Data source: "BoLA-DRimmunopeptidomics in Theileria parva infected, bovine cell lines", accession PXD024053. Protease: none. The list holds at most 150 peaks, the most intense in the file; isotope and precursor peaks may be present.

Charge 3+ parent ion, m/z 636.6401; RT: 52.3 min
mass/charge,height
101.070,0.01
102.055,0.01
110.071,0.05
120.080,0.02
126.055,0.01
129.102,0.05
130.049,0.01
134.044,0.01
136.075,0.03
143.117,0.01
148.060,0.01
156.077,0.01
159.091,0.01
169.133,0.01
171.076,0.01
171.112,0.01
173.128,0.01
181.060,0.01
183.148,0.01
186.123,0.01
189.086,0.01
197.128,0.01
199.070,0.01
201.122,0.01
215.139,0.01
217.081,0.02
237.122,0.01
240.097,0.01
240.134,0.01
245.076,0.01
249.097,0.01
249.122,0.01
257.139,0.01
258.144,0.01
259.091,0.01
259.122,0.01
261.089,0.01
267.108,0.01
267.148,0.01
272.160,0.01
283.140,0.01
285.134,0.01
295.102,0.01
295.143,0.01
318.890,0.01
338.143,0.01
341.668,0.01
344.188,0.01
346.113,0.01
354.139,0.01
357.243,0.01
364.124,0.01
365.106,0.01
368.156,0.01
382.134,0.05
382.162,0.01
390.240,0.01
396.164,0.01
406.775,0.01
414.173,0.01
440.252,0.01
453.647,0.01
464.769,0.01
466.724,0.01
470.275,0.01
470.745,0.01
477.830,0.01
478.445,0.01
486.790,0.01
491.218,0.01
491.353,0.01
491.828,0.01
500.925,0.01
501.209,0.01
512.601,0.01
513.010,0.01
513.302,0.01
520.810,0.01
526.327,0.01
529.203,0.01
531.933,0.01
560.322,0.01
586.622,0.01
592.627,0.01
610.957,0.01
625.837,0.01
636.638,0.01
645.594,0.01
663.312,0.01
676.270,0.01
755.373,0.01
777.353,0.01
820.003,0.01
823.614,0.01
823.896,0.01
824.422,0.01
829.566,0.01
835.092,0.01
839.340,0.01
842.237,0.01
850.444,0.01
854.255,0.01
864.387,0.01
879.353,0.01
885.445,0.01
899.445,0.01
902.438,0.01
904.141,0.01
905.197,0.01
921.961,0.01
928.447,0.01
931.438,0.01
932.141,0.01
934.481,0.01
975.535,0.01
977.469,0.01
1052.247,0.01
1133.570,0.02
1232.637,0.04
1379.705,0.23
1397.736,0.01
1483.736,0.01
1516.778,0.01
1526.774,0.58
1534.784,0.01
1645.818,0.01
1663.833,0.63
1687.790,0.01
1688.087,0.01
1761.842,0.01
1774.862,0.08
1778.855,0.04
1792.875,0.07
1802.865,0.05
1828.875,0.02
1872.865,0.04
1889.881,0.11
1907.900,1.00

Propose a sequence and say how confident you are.
DEHFFVRLSNVRMEE
Probability: 0.99

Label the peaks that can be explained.
102.055 immonium E, 110.071 immonium H, 120.080 immonium F, 130.049 y(1)-H2O, 148.060 y(1), 173.128 int(LS-CO), 201.122 int(LS), 217.081 a(2), 245.076 b(2), 249.097 int(EH-H2O), 257.139 int(HF-CO), 258.144 int(HF-CO) iso1, 259.091 y(2)-H2O, 261.089 int(ME), 267.108 int(EH), 267.148 int(FF-CO), 285.134 int(HF), 295.143 int(FF), 354.139 a(3), 364.124 b(3)-H2O, 382.134 b(3), 396.164 int(EHF-H2O), 414.173 int(EHF), 501.209 a(4), 529.203 b(4), 636.638 precursor^3, 663.312 y(5), 676.270 b(5), 755.373 y(12)-NH3^2, 777.353 y(6), 864.387 y(7), 931.438 b(7), 977.469 y(8), 1133.570 y(9), 1232.637 y(10), 1379.705 y(11), 1483.736 b(12)-NH3, 1526.774 y(12), 1645.818 y(13)-H2O, 1663.833 y(13), 1774.862 y(14)-H2O, 1792.875 y(14), 1907.900 precursor

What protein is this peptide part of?
Sodium/calcium exchanger 1 (SLC8A3, E1BM32), residues 477 to 491.

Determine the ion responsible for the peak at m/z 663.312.
The ion y(5) accounts for m/z 663.312: the last 5 residues (VRMEE), charge 1+.

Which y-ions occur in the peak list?
y1, y5, y6, y7, y8, y9, y10, y11, y12, y13 and y14.

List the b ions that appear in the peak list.
b2, b3, b4, b5 and b7.